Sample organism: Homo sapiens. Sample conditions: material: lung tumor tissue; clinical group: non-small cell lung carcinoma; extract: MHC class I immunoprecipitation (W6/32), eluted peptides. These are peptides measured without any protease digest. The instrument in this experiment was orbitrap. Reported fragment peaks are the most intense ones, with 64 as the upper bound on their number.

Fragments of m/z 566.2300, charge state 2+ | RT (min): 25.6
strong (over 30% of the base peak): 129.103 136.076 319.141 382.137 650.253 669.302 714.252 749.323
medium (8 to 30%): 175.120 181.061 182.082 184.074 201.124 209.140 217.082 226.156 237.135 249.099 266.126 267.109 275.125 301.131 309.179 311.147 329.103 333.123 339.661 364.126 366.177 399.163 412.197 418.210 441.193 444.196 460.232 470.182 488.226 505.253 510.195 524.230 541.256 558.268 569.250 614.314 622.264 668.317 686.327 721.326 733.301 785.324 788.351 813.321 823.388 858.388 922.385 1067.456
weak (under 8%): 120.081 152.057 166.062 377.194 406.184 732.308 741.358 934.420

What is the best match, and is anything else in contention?
1) DEHQGM(ox)VHY (99%)

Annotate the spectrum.
imm(Y): 136.076
y1: 182.082
a2: 217.082
y2-H2O: 301.131
y2: 319.141
internal-QGM(ox): 333.123
b3-H2O: 364.126
b3: 382.137
y7-CH4SO++: 412.197
y3: 418.210
internal-GM(ox)VH: 441.193
y7++: 444.196
internal-HQGM(ox): 470.182
b4: 510.195
y5-CH4SO: 558.268
y5: 622.264
b6-CH4SO: 650.253
y6-CH4SO: 686.327
b6: 714.252
y6-NH3: 733.301
b7-CH4SO: 749.323
a7: 785.324
b7: 813.321
y7-CH4SO: 823.388

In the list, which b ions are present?
b3, b4, b6 and b7.

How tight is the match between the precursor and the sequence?
By calculation the m/z is 566.2298, which means an error of +0.3 ppm.